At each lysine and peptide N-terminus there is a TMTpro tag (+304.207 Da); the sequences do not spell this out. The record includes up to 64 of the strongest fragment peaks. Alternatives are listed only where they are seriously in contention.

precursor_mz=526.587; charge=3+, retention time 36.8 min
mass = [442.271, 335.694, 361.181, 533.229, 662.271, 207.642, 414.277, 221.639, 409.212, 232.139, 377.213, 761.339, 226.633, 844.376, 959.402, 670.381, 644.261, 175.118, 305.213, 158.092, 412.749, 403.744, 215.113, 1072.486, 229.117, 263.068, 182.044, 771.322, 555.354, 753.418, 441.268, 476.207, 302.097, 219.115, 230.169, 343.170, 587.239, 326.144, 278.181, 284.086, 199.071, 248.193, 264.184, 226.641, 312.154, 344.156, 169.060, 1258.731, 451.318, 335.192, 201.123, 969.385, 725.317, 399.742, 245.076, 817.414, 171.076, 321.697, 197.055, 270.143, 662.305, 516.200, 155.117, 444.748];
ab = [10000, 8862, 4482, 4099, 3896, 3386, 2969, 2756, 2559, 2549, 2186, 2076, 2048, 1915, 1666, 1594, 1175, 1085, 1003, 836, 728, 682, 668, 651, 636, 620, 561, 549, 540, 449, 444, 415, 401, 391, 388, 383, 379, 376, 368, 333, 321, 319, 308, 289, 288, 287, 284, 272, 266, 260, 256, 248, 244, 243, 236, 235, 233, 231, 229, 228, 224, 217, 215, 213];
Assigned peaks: 442.271 b(1); 335.694 b(3)^2; 361.181 y(3); 533.229 y(5); 662.271 y(6); 414.277 a(1); 221.639 b(1)^2; 409.212 b(4)^2; 232.139 y(2); 761.339 y(7); 844.376 y(8)-64; 959.402 y(9)-64; 670.381 b(3); 644.261 y(6)-18; 175.118 y(1); 305.213 intact tag; 158.092 y(1)-17; 215.113 y(2)-17; 1072.486 y(10)-64; 229.117 internal-ID; 263.068 internal-DM[+15.9949]; 555.354 b(2); 753.418 b(4)-64; 476.207 y(4); 302.097 internal-EGD; 343.170 y(3)-18; 278.181 b(2)^2; 284.086 internal-EGD-18; 344.156 y(3)-17; 201.123 internal-ID-28; 245.076 internal-DE; 817.414 b(4); 516.200 y(5)-17
First choice: HIDM[+15.9949]VEGDEGR
Confidence: very high
Alternatives: none close
Formula: C58[13C]7H105N17[15N]2O24S; Source protein: Hexokinase-2 (Hk2, O08528); Location: 244-254; Neutral mass: 1576.739 Da; Order not shown by the fragments: none

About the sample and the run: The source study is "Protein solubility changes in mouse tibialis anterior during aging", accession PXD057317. The sample under study is from Mus musculus. The study examines age-related changes in protein solubility (the insoluble proteome) in mouse tibialis anterior muscle. Soluble and insoluble tissue fractions from mice of different ages were labelled with 18-plex TMT, pooled, and fractionated before LC-MS/MS. Recorded for this sample: material: tibialis anterior muscle; fraction: 30. The digest was prepared with trypsin. Fragment spectra were generated by HCD and measured on Orbitrap Exploris 480.